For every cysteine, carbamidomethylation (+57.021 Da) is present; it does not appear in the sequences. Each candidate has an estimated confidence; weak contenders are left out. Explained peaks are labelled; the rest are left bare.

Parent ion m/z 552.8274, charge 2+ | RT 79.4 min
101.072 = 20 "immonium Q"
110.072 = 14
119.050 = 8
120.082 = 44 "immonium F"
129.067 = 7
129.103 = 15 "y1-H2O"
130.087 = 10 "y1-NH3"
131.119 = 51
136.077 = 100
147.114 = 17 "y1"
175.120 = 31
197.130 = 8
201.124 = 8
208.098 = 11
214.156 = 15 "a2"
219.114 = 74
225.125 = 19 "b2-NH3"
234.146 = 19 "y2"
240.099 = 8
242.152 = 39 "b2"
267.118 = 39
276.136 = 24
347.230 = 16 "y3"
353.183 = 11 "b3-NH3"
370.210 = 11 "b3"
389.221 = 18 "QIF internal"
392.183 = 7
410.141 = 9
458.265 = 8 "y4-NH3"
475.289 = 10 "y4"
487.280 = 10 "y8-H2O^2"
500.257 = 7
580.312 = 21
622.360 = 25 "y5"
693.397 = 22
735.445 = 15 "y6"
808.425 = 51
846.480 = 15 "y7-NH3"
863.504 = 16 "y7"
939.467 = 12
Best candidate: LQQIFQLSK
Confidence: almost certain
Modifications: none
Molecular formula: C51H85N13O14
Monoisotopic mass: 1103.6339 Da
Explained intensity: 41%
Cleavages seen: 7 of 8
Protein match: Eukaryotic translation initiation factor 3 subunit C (NIP1, Q5AML1)
Measured neutral mass: 1103.640 Da
Probable co-eluting peptide: YMDIYLER (2+, m/z 551.77): y1 175.120, b3 410.141, y4 580.312, y5 693.397, y6 808.425, y7 939.467

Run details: Source organism: Candida albicans. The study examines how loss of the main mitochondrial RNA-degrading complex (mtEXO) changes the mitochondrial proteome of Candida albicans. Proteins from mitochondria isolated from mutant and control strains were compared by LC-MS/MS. Isolated mitochondria; filter-aided sample preparation with trypsin digestion on 30 kDa spin filters; LC-MS/MS on an LTQ Orbitrap Elite. The sample: material: isolated mitochondria; extract: FASP trypsin digest. The protease used was trypsin. Run on LTQ Orbitrap Elite, fragmented with HCD.